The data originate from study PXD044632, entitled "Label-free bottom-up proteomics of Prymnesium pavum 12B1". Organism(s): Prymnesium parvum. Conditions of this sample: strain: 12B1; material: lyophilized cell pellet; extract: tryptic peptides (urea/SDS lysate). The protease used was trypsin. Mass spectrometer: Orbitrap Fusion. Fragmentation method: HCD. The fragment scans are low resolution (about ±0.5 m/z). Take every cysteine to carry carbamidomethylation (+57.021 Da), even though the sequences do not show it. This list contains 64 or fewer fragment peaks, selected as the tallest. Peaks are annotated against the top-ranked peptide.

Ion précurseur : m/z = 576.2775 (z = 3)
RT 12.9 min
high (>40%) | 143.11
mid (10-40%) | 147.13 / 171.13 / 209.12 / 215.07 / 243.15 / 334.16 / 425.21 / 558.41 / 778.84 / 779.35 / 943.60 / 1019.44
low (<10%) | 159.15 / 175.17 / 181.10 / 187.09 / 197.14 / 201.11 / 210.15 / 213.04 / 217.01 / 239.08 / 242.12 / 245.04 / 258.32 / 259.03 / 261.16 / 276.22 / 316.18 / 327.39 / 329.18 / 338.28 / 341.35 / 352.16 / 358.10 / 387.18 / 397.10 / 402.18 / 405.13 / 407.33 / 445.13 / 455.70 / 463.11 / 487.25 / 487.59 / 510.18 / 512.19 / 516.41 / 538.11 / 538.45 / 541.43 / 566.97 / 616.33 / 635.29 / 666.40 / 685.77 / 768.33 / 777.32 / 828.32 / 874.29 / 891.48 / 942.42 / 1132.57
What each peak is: y1 at 147.13; y2 at 276.22; y3 at 405.13; y7 at 891.48; y8 at 1019.44; y8++ at 510.18; y9 at 1132.57; y9++ at 566.97; y10++ at 635.29; y11++ at 685.77; y13++ at 778.84; y14++ at 828.32; b2 at 171.13; y3-H2O at 387.18; a2 at 143.11; a4 at 329.18
Best hit: AVGETHIKEENNEEK 0.99
Calculated monoisotopic mass: 1725.8170 Da
Matched intensity: 46%
Bond coverage: 10 of 14
Source protein: LOV domain-containing protein (AB1Y20_009768, A0AB34K2J2)
Taxon: Prymnesium parvum
Order not fixed by the main ion series: G3-E4, E9-N12